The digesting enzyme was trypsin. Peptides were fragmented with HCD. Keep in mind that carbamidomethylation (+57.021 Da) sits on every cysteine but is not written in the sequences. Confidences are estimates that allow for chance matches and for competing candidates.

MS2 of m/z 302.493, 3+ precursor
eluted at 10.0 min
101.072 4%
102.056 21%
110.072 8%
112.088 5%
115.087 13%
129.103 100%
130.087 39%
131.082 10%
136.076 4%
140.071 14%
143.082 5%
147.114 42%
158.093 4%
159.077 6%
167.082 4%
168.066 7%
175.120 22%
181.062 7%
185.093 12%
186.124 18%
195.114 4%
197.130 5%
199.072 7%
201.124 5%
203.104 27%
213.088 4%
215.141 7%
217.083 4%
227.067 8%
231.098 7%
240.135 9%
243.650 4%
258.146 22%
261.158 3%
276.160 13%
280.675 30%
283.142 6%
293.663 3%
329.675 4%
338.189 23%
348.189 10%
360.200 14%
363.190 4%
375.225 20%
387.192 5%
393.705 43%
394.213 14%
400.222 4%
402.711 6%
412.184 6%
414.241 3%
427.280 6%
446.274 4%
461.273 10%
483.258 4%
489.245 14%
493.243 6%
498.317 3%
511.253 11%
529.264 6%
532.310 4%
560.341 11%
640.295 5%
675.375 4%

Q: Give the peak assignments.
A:
147.114 y1+
276.160 y2+
375.225 y3+
560.341 y5+
280.675 y5++
675.375 y6+
338.189 y6++
402.711 y7++
231.098 b2+
129.103 y1-H2O+
130.087 y1-NH3+
258.146 y2-H2O+
243.650 y4-NH3++
329.675 y6-NH3++
393.705 y7-H2O++
213.088 b2-H2O+
203.104 a2+
400.222 internal-DGKV
102.056 immonium E

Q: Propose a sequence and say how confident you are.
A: TEDGKVEK (prob. 99%)

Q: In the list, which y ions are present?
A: y1, y2, y3, y5, y6 and y7.